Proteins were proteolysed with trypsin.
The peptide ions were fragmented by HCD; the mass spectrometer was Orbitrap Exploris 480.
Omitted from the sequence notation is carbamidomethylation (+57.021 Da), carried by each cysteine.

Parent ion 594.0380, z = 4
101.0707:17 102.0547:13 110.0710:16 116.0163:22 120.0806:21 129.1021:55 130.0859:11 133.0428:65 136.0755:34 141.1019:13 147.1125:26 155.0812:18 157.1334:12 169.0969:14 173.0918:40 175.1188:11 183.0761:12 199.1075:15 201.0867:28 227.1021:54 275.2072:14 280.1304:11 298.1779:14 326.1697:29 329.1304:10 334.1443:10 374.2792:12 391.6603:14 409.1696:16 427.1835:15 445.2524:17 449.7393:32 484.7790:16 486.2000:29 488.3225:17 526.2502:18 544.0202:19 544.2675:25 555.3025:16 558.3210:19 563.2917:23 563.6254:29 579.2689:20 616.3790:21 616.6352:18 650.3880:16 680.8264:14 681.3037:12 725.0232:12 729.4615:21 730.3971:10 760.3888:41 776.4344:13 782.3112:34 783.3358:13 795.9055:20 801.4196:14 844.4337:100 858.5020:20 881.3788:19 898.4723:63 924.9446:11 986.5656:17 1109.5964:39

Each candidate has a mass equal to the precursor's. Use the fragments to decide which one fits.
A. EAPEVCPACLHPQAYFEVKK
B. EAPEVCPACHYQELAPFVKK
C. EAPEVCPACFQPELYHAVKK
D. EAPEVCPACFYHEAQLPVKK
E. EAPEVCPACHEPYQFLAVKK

Chosen: A (EAPEVCPACLHPQAYFEVKK). b and y ions matched to peaks: 17 for A, 13 for B, 13 for C, 13 for D and 13 for E.

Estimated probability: 99%
Annotation:
147.11 y1 +K
275.21 y2 +K
374.28 y3 +V
650.39 y5 +FE
1109.60 y9
555.30 y9^2+
760.39 y12^2+ +CLH
795.91 y13^2+ +A
844.43 y14^2+ +P
563.29 y14^3+
616.64 y15^3+ +C
725.02 y18^3+ +PEV
544.02 y18^4+
201.09 b2 +EA
427.18 b4 +PE
526.25 b5 +V
783.34 b7 +CP
681.30 b12^2+
129.10 y1-H2O
130.09 y1-NH3
183.08 b2-H2O
280.13 b3-H2O
409.17 b4-H2O
102.05 a1
173.09 a2
141.10 int(AP-CO)
169.10 int(AP)
199.11 int(PE-CO)
227.10 int(PE)
326.17 int(PEV)
329.13 int(CPA)
486.20 int(PEVC)
579.27 int(PACLH)
101.07 immonium Q
110.07 immonium H
120.08 immonium F
133.04 immonium C(cam)
136.08 immonium Y
544.27 y18^4+ M+1
563.63 y14^3+ M+1
Likely also present: HLGPDM[Oxidation]DVPAGDIGVGGR (3+, m/z 593.62): y1 175.12, y5 445.25, b7 782.31, y9 801.42, b8 881.38, y10 898.47